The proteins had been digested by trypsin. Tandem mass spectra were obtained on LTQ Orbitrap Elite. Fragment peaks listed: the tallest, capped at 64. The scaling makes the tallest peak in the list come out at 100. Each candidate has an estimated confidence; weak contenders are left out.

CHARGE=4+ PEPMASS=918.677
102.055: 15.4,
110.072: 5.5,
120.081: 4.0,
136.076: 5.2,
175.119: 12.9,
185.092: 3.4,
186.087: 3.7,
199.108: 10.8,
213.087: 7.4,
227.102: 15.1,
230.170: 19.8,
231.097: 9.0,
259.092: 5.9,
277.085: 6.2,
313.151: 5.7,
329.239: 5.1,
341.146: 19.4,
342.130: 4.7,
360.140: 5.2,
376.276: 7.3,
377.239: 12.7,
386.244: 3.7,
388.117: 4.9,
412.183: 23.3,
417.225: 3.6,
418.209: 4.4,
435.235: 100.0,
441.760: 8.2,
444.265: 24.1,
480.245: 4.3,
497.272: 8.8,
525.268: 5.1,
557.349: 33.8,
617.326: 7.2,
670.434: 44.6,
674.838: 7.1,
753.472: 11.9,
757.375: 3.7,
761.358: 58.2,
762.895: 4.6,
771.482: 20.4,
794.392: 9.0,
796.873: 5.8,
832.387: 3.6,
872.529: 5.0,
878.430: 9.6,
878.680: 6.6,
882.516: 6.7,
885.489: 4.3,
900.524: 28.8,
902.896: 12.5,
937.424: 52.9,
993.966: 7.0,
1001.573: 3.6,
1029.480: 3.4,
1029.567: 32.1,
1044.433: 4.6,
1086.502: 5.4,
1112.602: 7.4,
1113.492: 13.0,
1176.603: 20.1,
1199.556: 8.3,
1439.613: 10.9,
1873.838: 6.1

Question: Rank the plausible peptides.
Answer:
* (+229.16)-VDIITEEM(+15.99)PENALPS(+79.97)DEDDK(+229.16)DPNDPYR (prob. 99%)

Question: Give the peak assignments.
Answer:
- 175.119: y(1) +R
- 435.235: y(3) +PY
- 761.358: y(6) +PND
- 617.326: y(8)^2 +K(+229.16)D
- 674.838: y(9)^2 +D
- 796.873: y(11)^2 +ED
- 329.239: b(1) +(+229.16)-V
- 444.265: b(2) +D
- 557.349: b(3) +I
- 670.434: b(4) +I
- 771.482: b(5) +T
- 900.524: b(6) +E
- 1029.567: b(7) +E
- 1176.603: b(8) +M(+15.99)
- 417.225: y(3)-H2O
- 418.209: y(3)-NH3
- 1873.838: y(14)-H3PO4
- 937.424: y(14)-H3PO4^2
- 993.966: y(15)-H3PO4^2
- 1029.480: y(16)-H3PO4^2
- 1086.502: y(17)-H3PO4^2
- 1199.556: y(19)-H3PO4^2
- 753.472: b(5)-H2O
- 882.516: b(6)-H2O
- 1112.602: b(8)-CH4SO
- 872.529: a(6)
- 1001.573: a(7)
- 185.092: internal DP-CO
- 186.087: internal NA
- 199.108: internal PE-CO
- 213.087: internal DP
- 227.102: internal PE
- 231.097: internal TE
- 259.092: internal EE
- 277.085: internal EM(+15.99)
- 341.146: internal PEN
- 342.130: internal TEE-H2O
- 360.140: internal TEE
- 412.183: internal PENA
- 525.268: internal PENAL
- 102.055: imm(E)
- 136.076: imm(Y)
- 230.170: whole tag

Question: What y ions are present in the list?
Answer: y1, y3, y6, y8, y9 and y11.

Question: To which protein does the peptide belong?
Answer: AP-3 complex subunit delta-1 (Ap3d1, F7F0K5), residues 770 to 796.

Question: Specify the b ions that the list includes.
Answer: b1, b2, b3, b4, b5, b6, b7 and b8.